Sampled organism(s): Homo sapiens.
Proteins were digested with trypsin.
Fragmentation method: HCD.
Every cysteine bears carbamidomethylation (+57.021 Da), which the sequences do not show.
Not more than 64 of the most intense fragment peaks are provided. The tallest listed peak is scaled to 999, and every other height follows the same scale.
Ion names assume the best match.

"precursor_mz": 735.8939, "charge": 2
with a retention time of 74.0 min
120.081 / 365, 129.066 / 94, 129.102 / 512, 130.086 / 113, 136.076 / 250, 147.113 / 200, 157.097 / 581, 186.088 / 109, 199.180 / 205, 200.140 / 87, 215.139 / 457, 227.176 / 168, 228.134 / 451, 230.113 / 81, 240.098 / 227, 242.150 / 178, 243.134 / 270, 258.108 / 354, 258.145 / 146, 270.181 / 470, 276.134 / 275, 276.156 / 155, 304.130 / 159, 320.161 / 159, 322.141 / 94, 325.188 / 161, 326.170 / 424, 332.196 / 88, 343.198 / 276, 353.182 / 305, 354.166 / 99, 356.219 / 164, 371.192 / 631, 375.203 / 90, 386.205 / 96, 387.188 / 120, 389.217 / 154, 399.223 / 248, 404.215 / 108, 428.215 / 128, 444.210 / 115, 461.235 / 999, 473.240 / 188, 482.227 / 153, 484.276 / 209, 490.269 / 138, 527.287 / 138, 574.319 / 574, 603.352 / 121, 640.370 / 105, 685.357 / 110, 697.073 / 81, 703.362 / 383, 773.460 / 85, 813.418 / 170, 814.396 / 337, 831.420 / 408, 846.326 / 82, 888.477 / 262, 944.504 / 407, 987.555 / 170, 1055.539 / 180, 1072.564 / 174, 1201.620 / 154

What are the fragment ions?
129.102	a1
130.086	y1-NH3
147.113	y1
157.097	b1
186.088	internal-GQ
215.139	internal-LE-CO
230.113	internal-EQ-CO
240.098	internal-EQ-H2O
242.150	internal-QL
243.134	internal-LE
258.108	internal-EQ
258.145	y2-H2O
270.181	b2
276.156	y2
353.182	internal-LEQ-H2O
371.192	internal-LEQ
386.205	y3-H2O
387.188	y3-NH3
399.223	b3
404.215	y3
428.215	internal-QEIG
444.210	y4-NH3
461.235	y4
484.276	internal-LEQL
527.287	b4
574.319	y5
640.370	b5
685.357	y6-H2O
703.362	y6
813.418	y7-H2O
814.396	y7-NH3
831.420	y7
944.504	y8
1055.539	y9-NH3
1072.564	y9

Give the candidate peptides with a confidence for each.
[Carbamyl]-LLEQLQEIGQEK
How sure: 0.99